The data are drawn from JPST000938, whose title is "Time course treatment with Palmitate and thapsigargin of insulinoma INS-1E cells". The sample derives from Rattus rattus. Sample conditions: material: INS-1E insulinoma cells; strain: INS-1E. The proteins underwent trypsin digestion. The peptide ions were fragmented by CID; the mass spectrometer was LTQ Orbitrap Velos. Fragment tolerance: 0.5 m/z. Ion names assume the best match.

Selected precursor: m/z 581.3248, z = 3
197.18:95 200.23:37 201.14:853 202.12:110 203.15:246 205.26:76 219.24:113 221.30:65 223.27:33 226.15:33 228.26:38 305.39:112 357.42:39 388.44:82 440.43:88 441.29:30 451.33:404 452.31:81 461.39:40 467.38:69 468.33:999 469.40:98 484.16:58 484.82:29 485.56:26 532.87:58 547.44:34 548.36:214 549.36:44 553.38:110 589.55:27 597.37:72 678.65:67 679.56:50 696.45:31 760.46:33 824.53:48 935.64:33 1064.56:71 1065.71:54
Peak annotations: y5++ at 468.33 | y1+ at 451.33 | y1+ M+1 at 452.31 | y6+ at 1064.56 | y6++ at 532.87 | y6+ M+1 at 1065.71 | y1++ at 226.15 | y5+ at 935.64
Likeliest peptide: [iTRAQ8plex]-LEMEENQLK[iTRAQ8plex]
Certainty: 0.45
Alternatives: something unlisted (0.55)